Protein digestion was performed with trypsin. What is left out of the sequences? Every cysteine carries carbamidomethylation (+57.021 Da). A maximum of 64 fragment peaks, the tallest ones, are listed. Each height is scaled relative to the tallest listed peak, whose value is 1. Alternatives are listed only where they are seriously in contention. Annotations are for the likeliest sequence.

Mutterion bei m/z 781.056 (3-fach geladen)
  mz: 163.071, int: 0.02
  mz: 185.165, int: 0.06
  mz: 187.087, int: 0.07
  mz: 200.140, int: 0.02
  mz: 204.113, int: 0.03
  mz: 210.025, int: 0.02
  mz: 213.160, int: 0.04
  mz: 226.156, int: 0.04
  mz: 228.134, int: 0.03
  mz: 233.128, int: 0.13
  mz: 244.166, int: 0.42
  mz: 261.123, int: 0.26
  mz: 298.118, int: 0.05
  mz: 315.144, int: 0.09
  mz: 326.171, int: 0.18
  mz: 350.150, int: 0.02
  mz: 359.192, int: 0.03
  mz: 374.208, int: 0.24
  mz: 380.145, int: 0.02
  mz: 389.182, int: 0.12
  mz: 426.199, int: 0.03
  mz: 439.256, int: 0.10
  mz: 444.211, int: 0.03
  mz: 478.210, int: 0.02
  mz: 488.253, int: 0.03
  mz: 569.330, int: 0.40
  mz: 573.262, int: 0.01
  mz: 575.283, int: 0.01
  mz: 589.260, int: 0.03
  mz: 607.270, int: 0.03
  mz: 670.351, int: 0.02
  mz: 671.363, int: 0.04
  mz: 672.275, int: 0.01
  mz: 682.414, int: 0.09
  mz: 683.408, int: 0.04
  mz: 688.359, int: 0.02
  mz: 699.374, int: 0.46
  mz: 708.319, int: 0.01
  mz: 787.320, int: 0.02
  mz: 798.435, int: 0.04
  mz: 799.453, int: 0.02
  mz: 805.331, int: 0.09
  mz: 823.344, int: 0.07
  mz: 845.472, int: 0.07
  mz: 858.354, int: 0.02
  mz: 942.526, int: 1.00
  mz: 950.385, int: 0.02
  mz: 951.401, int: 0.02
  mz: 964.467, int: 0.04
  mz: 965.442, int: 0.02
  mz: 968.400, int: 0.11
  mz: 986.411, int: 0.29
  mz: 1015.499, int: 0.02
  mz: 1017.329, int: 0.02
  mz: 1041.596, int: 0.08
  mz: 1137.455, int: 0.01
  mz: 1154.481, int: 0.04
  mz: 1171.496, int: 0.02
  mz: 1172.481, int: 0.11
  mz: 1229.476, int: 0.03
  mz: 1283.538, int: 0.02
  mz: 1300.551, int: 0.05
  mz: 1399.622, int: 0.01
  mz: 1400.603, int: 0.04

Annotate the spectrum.
244.166 (y2), 359.192 (y3), 569.330 (y5), 682.414 (y6), 845.472 (y7), 942.526 (y8), 1041.596 (y9), 444.211 (b4), 607.270 (b5), 708.319 (b6), 823.344 (b7), 986.411 (b8), 1172.481 (b9), 1300.551 (b10), 1399.622 (b11), 226.156 (y2-H2O), 426.199 (b4-H2O), 589.260 (b5-H2O), 805.331 (b7-H2O), 968.400 (b8-H2O), 1154.481 (b9-H2O), 200.140 (internal-QV-CO), 228.134 (internal-QV), 233.128 (internal-PY-CO), 261.123 (internal-PY), 315.144 (internal-WQ), 326.171 (internal-PLD), 350.150 (internal-YW), 374.208 (internal-PYL), 380.145 (internal-YTD), 439.256 (internal-LPLD), 478.210 (internal-YWQ), 488.253 (internal-QVPY), 699.374 (internal-PYLPLD)

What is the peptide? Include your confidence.
EGKEYTDYWQVPYLPLDPK
Estimated probability: 0.90

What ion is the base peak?
The signal at m/z 942.526 corresponds to y8, namely the last 8 residues (PYLPLDPK), charge 1+.